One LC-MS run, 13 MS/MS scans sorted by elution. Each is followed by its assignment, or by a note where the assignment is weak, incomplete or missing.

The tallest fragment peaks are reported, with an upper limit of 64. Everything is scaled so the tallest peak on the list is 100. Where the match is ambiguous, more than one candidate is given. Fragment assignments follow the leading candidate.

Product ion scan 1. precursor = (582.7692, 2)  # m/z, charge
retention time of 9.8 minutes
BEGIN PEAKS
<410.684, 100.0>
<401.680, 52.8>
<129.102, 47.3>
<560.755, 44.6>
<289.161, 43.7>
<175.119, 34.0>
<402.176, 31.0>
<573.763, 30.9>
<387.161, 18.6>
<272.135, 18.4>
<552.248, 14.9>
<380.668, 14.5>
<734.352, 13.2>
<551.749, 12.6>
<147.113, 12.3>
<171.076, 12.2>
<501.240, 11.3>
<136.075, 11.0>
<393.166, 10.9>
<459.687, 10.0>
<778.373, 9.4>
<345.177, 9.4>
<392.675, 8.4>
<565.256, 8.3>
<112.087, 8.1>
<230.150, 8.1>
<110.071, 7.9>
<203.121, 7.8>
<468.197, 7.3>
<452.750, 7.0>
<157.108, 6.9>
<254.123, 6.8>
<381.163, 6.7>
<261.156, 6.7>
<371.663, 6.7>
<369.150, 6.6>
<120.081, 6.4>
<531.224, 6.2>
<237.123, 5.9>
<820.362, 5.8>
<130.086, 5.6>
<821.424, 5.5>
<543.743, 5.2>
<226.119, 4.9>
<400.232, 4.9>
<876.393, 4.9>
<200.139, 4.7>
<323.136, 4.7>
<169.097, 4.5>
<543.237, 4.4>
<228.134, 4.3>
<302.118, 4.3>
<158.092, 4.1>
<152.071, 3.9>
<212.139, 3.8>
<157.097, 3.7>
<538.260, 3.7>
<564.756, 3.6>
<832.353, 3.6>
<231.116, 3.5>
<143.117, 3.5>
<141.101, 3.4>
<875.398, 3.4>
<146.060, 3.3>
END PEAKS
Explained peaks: no ion series assigned
First choice: no reliable match

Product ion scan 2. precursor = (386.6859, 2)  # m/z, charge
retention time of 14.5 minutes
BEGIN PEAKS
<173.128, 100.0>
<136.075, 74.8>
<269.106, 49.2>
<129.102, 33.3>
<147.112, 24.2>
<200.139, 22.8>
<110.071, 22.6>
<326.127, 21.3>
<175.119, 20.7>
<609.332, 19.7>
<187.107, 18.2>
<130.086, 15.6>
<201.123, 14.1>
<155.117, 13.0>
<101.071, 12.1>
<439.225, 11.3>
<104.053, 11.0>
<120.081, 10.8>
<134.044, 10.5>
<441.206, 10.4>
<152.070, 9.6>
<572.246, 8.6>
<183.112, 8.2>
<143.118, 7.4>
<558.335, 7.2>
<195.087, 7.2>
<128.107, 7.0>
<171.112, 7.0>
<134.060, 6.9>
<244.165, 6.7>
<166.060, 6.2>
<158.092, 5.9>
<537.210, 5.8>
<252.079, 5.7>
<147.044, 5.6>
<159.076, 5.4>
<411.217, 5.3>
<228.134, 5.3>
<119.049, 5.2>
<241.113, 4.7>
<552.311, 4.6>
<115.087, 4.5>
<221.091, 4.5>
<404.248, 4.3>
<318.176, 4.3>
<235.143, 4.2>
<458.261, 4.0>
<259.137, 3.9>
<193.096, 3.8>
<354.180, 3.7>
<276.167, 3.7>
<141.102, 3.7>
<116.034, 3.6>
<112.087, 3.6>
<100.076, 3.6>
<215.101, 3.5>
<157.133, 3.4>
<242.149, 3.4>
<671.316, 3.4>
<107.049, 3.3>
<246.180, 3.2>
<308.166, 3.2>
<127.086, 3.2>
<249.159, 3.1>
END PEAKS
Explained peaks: M immonium = 104.053, H immonium = 110.071, y(1)-H2O = 116.034, y(1) = 134.044, a(2) = 173.128, b(2)-H2O = 183.112, b(2) = 201.123, int MHG = 326.127, y(4) = 441.206, y(5) = 572.246, y(6) = 671.316
First choice: TVMHGLD
Conf.: weak, 55%
Could also be: another sequence or form (weak, 45%)

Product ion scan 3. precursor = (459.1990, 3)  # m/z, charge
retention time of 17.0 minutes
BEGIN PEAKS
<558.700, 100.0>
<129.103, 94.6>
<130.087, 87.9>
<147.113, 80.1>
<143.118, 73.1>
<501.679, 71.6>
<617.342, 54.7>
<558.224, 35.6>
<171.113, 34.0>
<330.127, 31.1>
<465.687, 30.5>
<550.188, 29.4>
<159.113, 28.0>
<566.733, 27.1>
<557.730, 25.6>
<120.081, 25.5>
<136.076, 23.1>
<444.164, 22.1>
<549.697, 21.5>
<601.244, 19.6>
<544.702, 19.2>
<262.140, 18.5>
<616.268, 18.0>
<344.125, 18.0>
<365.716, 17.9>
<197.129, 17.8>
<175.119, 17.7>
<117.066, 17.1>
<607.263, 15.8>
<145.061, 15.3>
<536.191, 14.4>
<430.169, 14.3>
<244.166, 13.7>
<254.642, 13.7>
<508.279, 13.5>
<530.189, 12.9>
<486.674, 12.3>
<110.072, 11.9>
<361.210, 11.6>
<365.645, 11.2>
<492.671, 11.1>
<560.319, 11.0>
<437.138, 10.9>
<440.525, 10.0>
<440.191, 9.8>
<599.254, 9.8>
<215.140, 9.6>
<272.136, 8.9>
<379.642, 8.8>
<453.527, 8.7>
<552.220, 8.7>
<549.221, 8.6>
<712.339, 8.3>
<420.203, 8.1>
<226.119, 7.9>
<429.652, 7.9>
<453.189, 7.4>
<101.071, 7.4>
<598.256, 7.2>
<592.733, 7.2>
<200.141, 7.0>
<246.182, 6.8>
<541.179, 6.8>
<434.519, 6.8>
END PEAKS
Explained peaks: Q immonium = 101.071, a(2) = 117.066, y(1)-H2O = 129.103, y(1)-NH3 = 130.087, Y immonium = 136.076, b(2) = 145.061, y(1) = 147.113, b(3)-H2O = 226.119, y(11)(3+) = 440.191, y(11)(3+) isotope = 440.525, precursor-H2O(3+) = 453.189, precursor-NH3(3+) = 453.527, y(9)-H2O(2+) = 557.730, y(9)-NH3(2+) = 558.224, y(9)(2+) = 566.733, y(10)-H2O(2+) = 607.263, y(10)(2+) = 616.268
First choice: GSVYNQAEDNIK and a calcium ion in place of two protons (+37.947 Da), position not fixed by the fragments
Conf.: very weak, 30%
Could also be: another sequence or form (moderate, 70%)

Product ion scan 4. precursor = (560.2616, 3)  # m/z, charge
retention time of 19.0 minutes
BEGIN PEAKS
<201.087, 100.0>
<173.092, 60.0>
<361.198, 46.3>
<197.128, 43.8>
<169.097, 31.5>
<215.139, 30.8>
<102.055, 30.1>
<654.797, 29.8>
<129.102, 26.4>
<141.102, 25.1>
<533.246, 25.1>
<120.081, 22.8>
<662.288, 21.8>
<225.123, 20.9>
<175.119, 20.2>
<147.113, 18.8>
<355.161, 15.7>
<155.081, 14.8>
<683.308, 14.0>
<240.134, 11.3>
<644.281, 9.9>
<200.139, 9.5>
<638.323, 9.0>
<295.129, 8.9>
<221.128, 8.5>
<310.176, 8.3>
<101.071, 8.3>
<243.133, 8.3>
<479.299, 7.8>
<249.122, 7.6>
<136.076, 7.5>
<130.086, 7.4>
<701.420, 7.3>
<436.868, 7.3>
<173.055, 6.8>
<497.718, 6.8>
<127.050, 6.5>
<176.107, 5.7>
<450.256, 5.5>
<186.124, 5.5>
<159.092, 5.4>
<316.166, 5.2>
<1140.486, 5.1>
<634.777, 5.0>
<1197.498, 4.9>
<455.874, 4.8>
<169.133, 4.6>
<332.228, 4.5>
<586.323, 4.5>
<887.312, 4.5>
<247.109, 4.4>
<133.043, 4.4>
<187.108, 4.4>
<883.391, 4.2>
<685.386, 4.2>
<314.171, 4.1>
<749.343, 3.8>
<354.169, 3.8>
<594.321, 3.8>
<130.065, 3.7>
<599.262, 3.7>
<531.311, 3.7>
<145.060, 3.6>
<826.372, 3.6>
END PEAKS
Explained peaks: Q immonium = 101.071, E immonium = 102.055, F immonium = 120.081, y(1)-H2O = 129.102, y(1)-NH3 = 130.086, C(cam) immonium = 133.043, y(1) = 147.113, a(2) = 173.092, b(2) = 201.087, int PAA = 240.134, b(3) = 314.171, y(2) = 332.228, int PAAD = 355.161, y(11)(3+) = 455.874, y(3) = 479.299, y(7)-NH3(2+) = 497.718, y(4) = 594.321, y(9)(2+) = 599.262, y(10)(2+) = 634.777, y(11)(2+) = 683.308, y(6) = 883.391
First choice: AELPAADQC[+57.0215]EDFK[+57.0215]K
Conf.: moderate, 75%
Could also be: another sequence or form (very weak, 25%)

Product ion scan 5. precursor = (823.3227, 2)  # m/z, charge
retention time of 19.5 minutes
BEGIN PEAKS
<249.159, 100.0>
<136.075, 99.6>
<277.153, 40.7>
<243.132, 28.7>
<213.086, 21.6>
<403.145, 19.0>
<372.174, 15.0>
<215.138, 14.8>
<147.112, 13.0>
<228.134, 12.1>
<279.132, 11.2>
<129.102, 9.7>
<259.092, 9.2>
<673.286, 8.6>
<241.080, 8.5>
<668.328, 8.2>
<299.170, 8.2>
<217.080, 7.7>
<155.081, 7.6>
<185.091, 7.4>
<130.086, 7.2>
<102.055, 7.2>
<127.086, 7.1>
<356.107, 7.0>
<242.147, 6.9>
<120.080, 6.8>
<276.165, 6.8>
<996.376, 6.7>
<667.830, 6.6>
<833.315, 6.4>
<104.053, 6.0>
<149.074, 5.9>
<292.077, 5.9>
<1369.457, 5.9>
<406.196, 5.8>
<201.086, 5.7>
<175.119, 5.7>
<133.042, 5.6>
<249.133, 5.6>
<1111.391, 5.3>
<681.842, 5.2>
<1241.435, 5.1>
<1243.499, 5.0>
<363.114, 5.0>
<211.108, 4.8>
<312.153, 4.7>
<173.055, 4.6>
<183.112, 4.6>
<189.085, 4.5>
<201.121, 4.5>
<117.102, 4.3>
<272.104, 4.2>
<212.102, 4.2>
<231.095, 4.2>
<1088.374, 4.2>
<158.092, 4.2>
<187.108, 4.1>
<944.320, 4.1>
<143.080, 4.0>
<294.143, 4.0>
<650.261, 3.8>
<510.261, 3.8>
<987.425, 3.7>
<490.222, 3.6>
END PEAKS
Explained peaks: E immonium = 102.055, C(cam) immonium = 133.042, Y immonium = 136.075, y(2)-H2O = 173.055, int PD-CO = 185.091, int NP = 212.102, int PD = 213.086, int LE-CO = 215.138, int EE-CO = 231.095, int EE-H2O = 241.080, int LE = 243.132, a(2) = 249.159, int EE = 259.092, b(2) = 277.153, int LEE = 372.174, y(4) = 403.145, b(3) = 406.196, b(5) = 650.261, y(6) = 673.286, y(7) = 833.315, y(8) = 996.376, y(9) = 1111.391, b(9) = 1243.499
First choice: YLEEDYC[+57.0215]RNPDGD
Conf.: very strong, 99%
Could also be: nothing close

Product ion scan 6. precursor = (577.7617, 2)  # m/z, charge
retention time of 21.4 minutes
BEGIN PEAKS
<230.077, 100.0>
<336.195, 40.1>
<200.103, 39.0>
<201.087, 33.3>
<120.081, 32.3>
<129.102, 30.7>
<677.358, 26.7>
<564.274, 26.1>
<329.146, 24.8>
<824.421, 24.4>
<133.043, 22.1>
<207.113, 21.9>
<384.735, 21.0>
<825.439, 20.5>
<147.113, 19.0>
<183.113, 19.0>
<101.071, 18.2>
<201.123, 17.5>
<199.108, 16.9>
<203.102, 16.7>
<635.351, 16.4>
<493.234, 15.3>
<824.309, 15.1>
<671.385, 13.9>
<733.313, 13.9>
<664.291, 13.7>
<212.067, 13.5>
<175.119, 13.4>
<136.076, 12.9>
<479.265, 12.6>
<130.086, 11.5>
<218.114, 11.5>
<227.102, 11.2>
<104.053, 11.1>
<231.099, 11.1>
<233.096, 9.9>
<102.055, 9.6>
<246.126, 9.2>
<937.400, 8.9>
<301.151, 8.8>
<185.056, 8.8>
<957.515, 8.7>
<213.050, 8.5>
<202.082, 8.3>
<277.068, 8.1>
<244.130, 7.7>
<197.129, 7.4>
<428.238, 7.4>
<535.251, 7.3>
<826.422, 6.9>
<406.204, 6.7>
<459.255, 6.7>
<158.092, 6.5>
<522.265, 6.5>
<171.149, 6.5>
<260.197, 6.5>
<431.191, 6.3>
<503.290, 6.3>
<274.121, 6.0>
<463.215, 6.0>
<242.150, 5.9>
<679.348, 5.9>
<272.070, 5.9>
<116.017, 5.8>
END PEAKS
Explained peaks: Q immonium = 101.071, E immonium = 102.055, F immonium = 120.081, C(cam) immonium = 133.043, y(2)-H2O = 200.103, y(2)-NH3 = 201.087, y(2) = 218.114, b(2)-NH3 = 227.102, b(2) = 244.130, b(3) = 301.151, b(5) = 535.251, b(6) = 664.291, b(8) = 937.400
First choice: KDGSFEC[+57.0215]IQA
Conf.: strong, 90%
Could also be: nothing close

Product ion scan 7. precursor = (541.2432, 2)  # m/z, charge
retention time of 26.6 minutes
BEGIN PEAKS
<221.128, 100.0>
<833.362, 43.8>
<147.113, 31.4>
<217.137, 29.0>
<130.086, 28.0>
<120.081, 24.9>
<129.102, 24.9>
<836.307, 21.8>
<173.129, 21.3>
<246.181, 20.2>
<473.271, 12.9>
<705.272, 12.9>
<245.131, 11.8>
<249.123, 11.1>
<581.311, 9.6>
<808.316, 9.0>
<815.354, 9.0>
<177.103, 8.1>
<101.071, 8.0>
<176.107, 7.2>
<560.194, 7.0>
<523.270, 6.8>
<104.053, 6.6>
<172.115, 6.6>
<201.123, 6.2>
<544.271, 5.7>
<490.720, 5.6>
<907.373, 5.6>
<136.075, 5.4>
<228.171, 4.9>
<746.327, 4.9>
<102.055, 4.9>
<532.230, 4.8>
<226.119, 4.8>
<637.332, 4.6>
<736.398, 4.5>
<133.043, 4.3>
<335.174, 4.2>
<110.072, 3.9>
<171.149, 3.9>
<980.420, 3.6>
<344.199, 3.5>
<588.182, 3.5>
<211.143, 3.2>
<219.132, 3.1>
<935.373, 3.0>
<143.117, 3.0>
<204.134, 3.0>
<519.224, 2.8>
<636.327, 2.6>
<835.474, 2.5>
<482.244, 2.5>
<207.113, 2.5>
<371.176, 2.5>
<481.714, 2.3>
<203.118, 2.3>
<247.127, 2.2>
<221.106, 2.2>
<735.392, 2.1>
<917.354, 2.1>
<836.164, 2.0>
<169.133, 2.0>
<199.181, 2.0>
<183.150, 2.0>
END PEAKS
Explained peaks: F immonium = 120.081, y(1)-H2O = 129.102, y(1)-NH3 = 130.086, y(1) = 147.113, a(2) = 221.128, y(2)-H2O = 228.171, y(2) = 246.181, b(2) = 249.123, y(8)-H2O(2+) = 481.714, y(8)(2+) = 490.720, y(4) = 544.271, y(6) = 746.327, a(7) = 808.316, y(7)-H2O = 815.354, y(7) = 833.362, b(7) = 836.307, a(8) = 907.373, b(8)-H2O = 917.354, b(8) = 935.373, y(8) = 980.420
First choice: TFSSDFEVK + a sodium ion in place of a proton (+21.982 Da) (site open)
Conf.: strong, 90%
Could also be: nothing close

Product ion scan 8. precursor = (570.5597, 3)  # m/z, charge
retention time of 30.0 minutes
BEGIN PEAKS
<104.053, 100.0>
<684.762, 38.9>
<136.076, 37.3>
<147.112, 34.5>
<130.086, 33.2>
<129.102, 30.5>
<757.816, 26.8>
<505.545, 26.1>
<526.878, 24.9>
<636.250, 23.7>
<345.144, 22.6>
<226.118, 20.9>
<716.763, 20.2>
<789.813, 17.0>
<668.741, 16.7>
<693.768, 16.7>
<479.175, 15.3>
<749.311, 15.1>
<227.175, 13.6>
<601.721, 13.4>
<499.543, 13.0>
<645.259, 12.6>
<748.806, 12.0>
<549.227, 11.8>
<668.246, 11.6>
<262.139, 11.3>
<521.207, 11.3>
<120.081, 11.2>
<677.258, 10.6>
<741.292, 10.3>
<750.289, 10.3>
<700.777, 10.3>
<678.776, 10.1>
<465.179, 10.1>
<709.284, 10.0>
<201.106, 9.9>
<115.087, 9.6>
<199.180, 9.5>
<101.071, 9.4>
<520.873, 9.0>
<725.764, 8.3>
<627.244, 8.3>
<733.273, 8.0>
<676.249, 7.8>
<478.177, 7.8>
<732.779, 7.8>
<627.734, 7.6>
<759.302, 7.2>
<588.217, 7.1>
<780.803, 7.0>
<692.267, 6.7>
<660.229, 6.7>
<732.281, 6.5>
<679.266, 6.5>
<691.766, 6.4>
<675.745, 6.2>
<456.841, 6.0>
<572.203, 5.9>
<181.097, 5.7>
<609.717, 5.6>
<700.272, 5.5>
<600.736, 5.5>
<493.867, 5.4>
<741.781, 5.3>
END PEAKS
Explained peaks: Q immonium = 101.071, M immonium = 104.053, F immonium = 120.081, y(1)-H2O = 129.102, y(1)-NH3 = 130.086, y(1) = 147.112, a(2) = 201.106, y(2) = 262.139, y(14)(3+) = 526.878, precursor-CH4SO(3+) = 549.227, y(12)-CH4SO(2+) = 645.259, y(12)-NH3(2+) = 668.741, y(12)(2+) = 677.258, y(13)-CH4SO(2+) = 709.284, y(13)-H2O(2+) = 732.281, y(13)-NH3(2+) = 732.779, y(13)(2+) = 741.292, y(14)-CH4SO(2+) = 757.816, y(14)-H2O(2+) = 780.803, y(14)(2+) = 789.813
First choice: MPQASFQEM[+15.9949]GGMVDK, carrying a calcium ion in place of two protons (+37.947 Da) at an undetermined site
Conf.: very weak, 30%
Could also be: MPQASFQEMGGM[+15.9949]VDK with a calcium ion in place of two protons (+37.947 Da); the site is not settled (very weak, 10%); another sequence or form (weak, 60%)
The site of the modification is ambiguous.

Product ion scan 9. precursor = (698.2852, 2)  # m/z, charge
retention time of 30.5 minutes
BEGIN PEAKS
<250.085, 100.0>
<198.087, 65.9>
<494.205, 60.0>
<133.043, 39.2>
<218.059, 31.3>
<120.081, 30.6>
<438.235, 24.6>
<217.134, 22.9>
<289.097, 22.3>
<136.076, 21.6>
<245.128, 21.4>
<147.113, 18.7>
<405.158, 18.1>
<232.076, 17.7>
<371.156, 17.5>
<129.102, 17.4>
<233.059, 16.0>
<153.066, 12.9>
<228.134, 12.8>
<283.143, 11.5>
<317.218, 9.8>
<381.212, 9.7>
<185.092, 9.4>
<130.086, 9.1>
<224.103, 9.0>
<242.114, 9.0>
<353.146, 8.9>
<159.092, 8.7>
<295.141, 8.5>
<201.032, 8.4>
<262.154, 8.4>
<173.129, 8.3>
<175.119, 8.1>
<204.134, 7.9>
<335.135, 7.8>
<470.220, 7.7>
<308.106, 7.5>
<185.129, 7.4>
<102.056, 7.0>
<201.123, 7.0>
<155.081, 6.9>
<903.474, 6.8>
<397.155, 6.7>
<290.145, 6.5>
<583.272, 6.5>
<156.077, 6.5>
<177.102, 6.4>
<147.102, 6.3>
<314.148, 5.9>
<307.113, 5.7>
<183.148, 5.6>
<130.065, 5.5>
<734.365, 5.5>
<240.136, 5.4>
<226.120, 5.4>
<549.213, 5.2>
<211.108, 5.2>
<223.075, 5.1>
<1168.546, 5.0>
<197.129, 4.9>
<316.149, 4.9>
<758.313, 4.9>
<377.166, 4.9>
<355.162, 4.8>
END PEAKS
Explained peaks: E immonium = 102.056, F immonium = 120.081, C(cam) immonium = 133.043, b(2) = 218.059, int PGS-H2O = 224.103, int APG = 226.120, y(2)-H2O = 232.076, int PGS = 242.114, y(2) = 250.085, b(3) = 289.097, int SEV = 316.149, int PGSE = 371.156, y(3) = 397.155, int PFC[+57.0215] = 405.158, y(4) = 494.205, b(8) = 758.313
First choice: GC[+57.0215]APGSEVGSPFC[+57.0215]A
Conf.: strong, 90%
Could also be: nothing close

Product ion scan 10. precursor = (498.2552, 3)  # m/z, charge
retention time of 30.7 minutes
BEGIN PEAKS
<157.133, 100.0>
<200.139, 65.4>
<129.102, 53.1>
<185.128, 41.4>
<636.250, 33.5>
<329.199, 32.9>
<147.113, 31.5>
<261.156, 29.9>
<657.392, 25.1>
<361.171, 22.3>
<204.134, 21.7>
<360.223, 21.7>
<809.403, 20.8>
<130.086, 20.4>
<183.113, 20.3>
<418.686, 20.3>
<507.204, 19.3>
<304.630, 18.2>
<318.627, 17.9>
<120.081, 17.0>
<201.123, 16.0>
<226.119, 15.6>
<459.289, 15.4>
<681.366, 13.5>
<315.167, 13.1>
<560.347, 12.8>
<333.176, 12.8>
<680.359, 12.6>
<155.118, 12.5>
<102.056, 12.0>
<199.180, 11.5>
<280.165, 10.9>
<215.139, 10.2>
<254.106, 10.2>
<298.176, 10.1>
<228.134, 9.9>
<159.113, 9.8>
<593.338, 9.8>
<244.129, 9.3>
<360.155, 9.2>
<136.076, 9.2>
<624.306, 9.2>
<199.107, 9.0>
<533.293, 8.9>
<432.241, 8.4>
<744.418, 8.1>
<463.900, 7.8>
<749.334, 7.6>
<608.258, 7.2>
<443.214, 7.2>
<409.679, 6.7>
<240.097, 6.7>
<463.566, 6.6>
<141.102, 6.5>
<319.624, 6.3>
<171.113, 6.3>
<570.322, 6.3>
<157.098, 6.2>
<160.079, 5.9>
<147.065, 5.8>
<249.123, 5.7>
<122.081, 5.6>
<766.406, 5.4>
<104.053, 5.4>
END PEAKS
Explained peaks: E immonium = 102.056, y(1)-H2O = 129.102, y(1)-NH3 = 130.086, y(1) = 147.113, a(2) = 200.139, b(2) = 228.134, y(2)-NH3 = 244.129, y(2) = 261.156, int ISP-H2O = 280.165, int ISP = 298.176, y(6)(2+) = 329.199, y(3) = 360.223, y(4) = 459.289, y(5) = 560.347, y(11)-H2O(2+) = 624.306, b(5) = 636.250, y(6) = 657.392, y(7) = 744.418, b(6) = 749.334
First choice: NLEQEISPTVVNK plus a sodium ion in place of a proton (+21.982 Da), site not determined
Conf.: strong, 90%
Could also be: nothing close

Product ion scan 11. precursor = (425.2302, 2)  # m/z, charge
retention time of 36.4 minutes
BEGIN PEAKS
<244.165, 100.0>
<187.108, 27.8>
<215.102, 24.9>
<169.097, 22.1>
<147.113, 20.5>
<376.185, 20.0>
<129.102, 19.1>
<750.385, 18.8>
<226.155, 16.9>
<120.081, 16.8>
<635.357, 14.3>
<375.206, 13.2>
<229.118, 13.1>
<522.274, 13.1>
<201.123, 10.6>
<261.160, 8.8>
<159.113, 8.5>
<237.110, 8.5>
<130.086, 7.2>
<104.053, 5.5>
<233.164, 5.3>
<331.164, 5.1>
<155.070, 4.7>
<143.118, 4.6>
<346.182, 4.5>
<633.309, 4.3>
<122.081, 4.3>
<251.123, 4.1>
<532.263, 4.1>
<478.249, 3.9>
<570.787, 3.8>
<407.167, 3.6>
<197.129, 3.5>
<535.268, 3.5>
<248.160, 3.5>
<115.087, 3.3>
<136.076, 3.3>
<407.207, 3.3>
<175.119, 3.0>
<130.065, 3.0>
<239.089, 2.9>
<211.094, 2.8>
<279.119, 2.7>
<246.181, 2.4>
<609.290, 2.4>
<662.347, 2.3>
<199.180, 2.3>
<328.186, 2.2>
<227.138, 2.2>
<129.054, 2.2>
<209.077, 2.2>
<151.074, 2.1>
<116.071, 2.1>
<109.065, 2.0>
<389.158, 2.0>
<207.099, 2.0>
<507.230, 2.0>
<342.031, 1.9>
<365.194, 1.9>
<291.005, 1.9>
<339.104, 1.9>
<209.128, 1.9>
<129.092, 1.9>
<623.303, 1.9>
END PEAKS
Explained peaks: M immonium = 104.053, F immonium = 120.081, y(1)-H2O = 129.102, y(1)-NH3 = 130.086, y(1) = 147.113, a(2) = 187.108, int DI-CO = 201.123, b(2) = 215.102, y(2)-H2O = 226.155, y(2)-NH3 = 227.138, int DI = 229.118, int IF-CO = 233.164, y(2) = 244.165, int IF = 261.160, b(3) = 328.186, y(3) = 375.206, int DIF = 376.185, int DIFM = 507.230, y(4) = 522.274, y(5) = 635.357, y(6) = 750.385
First choice: VDIFMPK
Conf.: very strong, 99%
Could also be: nothing close

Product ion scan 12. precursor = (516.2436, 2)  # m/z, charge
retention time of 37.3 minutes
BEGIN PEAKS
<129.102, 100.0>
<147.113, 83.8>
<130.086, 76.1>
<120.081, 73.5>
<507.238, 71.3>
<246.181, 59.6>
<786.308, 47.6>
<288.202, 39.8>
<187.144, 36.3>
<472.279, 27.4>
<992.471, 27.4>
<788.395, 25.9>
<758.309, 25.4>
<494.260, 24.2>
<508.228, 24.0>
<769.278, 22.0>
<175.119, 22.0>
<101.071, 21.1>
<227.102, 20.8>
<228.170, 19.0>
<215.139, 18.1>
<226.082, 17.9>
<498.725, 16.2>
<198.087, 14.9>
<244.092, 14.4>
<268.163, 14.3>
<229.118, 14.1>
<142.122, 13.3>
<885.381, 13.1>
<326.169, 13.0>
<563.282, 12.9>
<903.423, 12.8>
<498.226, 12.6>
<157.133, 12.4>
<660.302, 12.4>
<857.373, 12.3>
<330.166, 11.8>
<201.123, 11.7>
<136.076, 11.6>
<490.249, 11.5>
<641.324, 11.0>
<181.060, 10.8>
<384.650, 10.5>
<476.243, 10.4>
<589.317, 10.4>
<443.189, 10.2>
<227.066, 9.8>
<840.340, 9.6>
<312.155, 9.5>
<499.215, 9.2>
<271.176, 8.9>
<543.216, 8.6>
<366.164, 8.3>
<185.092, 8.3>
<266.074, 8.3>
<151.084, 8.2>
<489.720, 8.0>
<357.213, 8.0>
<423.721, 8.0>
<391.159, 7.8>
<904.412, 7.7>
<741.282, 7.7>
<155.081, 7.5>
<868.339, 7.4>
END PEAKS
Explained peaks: a(1) = 101.071, F immonium = 120.081, y(1)-H2O = 129.102, y(1)-NH3 = 130.086, y(1) = 147.113, b(2)-H2O = 226.082, b(2)-NH3 = 227.066, y(2)-H2O = 228.170, b(2) = 244.092, y(2) = 246.181, b(3) = 391.159, y(4)-H2O = 476.243, y(4) = 494.260, precursor-H2O(2+) = 507.238, y(5) = 641.324, a(6) = 758.309, b(6)-NH3 = 769.278, b(6) = 786.308, y(6) = 788.395, b(7)-NH3 = 868.339, b(7) = 885.381, y(7) = 903.423
First choice: QDFFPEVK, carrying a sodium ion in place of a proton (+21.982 Da) at an undetermined site
Conf.: strong, 90%
Could also be: nothing close

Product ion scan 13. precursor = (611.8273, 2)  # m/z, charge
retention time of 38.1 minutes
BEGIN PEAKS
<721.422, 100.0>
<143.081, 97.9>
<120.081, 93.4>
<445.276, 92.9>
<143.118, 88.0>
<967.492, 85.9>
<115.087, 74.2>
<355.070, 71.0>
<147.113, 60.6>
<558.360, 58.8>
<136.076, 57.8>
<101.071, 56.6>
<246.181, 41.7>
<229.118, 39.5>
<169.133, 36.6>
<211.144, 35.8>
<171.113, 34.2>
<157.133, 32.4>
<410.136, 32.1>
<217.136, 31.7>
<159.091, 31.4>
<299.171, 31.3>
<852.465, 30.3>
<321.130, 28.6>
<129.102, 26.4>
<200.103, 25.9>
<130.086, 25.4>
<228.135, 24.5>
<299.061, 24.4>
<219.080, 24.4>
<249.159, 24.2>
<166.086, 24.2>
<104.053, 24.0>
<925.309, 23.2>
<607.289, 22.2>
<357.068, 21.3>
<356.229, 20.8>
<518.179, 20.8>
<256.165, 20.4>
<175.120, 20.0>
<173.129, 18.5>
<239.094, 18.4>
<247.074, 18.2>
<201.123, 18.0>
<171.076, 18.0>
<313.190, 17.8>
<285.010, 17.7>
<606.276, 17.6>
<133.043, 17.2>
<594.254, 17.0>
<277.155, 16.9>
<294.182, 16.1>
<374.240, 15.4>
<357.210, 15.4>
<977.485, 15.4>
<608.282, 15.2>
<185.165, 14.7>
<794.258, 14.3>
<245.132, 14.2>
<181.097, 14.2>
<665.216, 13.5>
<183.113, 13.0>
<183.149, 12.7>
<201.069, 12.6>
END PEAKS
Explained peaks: Q immonium = 101.071, M immonium = 104.053, a(2) = 115.087, y(1)-H2O = 129.102, y(1)-NH3 = 130.086, Y immonium = 136.076, b(2) = 143.081, y(1) = 147.113, y(2) = 246.181, b(3) = 256.165, int AQV = 299.171, y(3)-H2O = 356.229, y(3)-NH3 = 357.210, y(3) = 374.240, int N[+0.9840]MY = 410.136, y(4) = 445.276, y(5) = 558.360, y(6) = 721.422, y(7) = 852.465, y(8) = 967.492
First choice: AALN[+0.9840]MYIAQVK
Conf.: very strong, 99%
Could also be: nothing close

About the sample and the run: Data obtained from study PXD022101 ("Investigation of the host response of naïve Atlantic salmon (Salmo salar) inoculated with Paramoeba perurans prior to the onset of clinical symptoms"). Sampled organism(s): Salmo salar. Naive Atlantic salmon were challenged with the amoeba Paramoeba perurans, the cause of amoebic gill disease, and gill and serum were sampled from unchallenged controls and at 2, 3, 4, 7, 9, 11 and 14 days post-inoculation (four fish per timepoint). Label-free proteomics compared each timepoint with naive controls to characterise the early host immune response. This deposit holds serum runs only. Serum diluted in Tris/SDS buffer, reduced with DTT, FASP clean-up, iodoacetamide alkylation, trypsin digestion, C18 StageTip desalting; 60 min C18 nanoLC gradient, Q Exactive data-dependent top-12 HCD, label-free. Sample details: material: blood serum. Proteins were subjected to digestion with trypsin. Instrument: Q Exactive, HCD.